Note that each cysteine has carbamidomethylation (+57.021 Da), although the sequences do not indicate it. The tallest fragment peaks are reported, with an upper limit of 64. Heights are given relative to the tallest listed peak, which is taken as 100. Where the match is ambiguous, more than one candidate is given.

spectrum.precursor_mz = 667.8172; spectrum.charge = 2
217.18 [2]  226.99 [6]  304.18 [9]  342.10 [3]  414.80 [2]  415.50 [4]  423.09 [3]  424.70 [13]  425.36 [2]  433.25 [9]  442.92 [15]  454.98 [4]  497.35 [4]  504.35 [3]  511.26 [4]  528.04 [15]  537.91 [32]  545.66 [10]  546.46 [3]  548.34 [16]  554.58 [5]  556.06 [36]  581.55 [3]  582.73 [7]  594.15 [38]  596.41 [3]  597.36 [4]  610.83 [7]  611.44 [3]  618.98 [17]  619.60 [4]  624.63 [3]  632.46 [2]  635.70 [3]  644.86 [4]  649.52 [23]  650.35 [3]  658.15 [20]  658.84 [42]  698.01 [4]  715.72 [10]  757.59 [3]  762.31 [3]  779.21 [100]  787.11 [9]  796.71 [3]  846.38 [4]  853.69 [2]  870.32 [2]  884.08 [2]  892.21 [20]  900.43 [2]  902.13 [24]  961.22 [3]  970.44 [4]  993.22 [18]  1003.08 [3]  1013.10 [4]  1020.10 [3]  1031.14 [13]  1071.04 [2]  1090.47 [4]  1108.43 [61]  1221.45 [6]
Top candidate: ILDTICADERE
How sure: 0.99
Other candidates: none in contention
Modifications: only the fixed ones; Calculated mass: 1333.6184 Da; Error: +1.1 ppm; Cleavages seen: 10 of 10; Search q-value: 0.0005; Source protein: Guanylate kinase (gmk, A0A2T5IRI4)
Peak assignments: 226.99 b2, 304.18 y2, 342.10 b3, 433.25 y3, 442.92 b4, 545.66 y9-H2O²⁺, 548.34 y4, 554.58 y9²⁺, 556.06 b5, 594.15 b10²⁺, 618.98 y5, 658.84 precursor-H2O²⁺, 779.21 y6, 787.11 b7, 892.21 y7, 902.13 b8, 993.22 y8, 1031.14 b9, 1108.43 y9, 1221.45 y10

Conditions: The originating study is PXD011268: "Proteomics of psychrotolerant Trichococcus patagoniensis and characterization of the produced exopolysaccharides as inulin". The sample material stems from Trichococcus patagoniensis. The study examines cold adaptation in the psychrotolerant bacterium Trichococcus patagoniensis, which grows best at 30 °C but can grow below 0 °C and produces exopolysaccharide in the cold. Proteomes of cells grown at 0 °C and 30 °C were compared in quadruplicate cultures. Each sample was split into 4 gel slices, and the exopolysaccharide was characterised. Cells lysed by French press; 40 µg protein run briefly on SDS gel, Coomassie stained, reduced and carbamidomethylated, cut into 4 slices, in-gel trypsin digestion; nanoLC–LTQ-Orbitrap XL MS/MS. Proteins were subjected to digestion with trypsin. Fragmented using CID. Fragment masses are of low resolution, good to about 0.5 m/z.